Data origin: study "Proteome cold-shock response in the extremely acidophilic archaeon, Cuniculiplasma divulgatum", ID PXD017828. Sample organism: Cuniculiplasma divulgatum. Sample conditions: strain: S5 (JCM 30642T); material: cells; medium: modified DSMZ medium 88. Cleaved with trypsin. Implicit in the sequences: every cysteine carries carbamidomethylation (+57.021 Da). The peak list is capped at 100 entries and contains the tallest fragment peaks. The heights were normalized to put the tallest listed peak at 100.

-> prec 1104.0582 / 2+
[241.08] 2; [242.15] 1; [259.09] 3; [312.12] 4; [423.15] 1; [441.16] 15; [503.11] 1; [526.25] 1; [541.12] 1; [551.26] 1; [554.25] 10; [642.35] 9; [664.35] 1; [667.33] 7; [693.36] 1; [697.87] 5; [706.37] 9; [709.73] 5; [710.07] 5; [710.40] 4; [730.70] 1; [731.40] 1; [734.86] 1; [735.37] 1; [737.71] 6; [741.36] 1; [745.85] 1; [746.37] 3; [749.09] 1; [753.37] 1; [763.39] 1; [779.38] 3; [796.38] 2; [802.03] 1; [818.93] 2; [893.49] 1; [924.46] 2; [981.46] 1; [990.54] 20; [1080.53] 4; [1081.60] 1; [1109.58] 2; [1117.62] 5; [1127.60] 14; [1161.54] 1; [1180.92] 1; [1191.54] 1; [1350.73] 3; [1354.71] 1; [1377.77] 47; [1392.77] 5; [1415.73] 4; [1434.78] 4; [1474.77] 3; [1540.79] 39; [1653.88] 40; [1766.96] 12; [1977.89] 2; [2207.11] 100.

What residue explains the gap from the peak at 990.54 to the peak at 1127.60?
It works out to 137.06, which fits histidine (H) (residue mass 137.06).

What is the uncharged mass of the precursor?
It is 2206.102 Da, since (m/z − 1.00728) × 2 gives that value.

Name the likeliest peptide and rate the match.
1) (pyro)-QAEELLEQGVHPTVIANGYR (confidence 0.99)

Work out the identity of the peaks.
* 312.12 = b3
* 423.15 = b4-H2O
* 441.16 = b4
* 526.25 = a5
* 554.25 = b5
* 642.35 = y12++
* 667.33 = b6
* 693.36 = y6
* 697.87 = y13-NH3++
* 706.37 = y13++
* 796.38 = b7
* 818.93 = y15-NH3++
* 893.49 = y8
* 981.46 = b9
* 990.54 = y9
* 1080.53 = b10
* 1109.58 = y10-H2O
* 1127.60 = y10
* 1540.79 = y14
* 1653.88 = y15
* 1766.96 = y16
* 2207.11 = parent

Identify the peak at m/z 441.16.
mz=441.16; ion=b4; description=the first 4 residues (QAEE), charge 1+

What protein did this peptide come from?
Thermosome subunit alpha (CPM_1359, A0A1N5VEY8), residues 109 to 128.